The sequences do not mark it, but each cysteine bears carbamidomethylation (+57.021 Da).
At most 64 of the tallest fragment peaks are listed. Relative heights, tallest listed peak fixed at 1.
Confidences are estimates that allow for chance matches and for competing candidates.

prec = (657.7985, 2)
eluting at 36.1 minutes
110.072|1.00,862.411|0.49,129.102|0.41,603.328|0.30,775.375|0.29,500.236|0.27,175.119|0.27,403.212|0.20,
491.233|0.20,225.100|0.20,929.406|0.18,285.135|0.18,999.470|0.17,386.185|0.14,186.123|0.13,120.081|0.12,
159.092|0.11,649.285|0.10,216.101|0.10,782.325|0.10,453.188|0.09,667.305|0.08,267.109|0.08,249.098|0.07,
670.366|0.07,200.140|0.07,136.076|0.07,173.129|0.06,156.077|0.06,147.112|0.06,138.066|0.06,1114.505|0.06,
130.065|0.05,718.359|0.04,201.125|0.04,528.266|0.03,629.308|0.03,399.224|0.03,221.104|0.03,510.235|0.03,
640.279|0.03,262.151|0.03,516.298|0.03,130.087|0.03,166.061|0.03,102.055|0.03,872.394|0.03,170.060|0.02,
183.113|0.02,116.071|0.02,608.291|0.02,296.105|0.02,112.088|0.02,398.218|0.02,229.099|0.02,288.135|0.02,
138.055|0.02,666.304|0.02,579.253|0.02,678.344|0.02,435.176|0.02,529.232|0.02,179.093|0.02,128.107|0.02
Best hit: WEHSGDSIPMR [0.99]
Modified residues: none
Elemental formula: C56H83N17O18S
Calculated mass: 1313.5823 Da
Precursor mass error: +0.1 ppm
Share of listed intensity explained: 64%
Bond coverage: 8 of 10
From protein: C-type lectin domain-containing protein (DPMN_100969, A0A9D4R7X0)
Residues: 457-467
Observed mass: 1313.582 Da
Fragment assignments: 110.072 is imm(H), 862.411 is y8, 603.328 is y5, 775.375 is y7, 500.236 is y9^2, 175.119 is y1, 403.212 is y3, 491.233 is y9-H2O^2, 225.100 is int(HS), 999.470 is y9, 386.185 is y3-NH3, 159.092 is imm(W), 649.285 is parent-NH3^2, 453.188 is b3, 267.109 is int(EH), 249.098 is int(EH-H2O), 173.129 is int(SI-CO), 718.359 is y6, 201.125 is int(SI), 516.298 is y4, 102.055 is imm(E), 183.113 is int(SI-H2O), 112.088 is imm(R-NH3), 229.099 is int(PM), 288.135 is a2, 435.176 is b3-H2O

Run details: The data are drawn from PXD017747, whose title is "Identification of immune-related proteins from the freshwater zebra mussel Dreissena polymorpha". Taxonomy: Dreissena polymorpha. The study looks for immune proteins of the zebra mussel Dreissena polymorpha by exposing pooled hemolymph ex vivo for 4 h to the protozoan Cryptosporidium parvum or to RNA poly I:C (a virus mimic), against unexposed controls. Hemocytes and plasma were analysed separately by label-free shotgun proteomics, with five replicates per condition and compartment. The digest was prepared with trypsin. The experiment used Q Exactive HF as its mass spectrometer.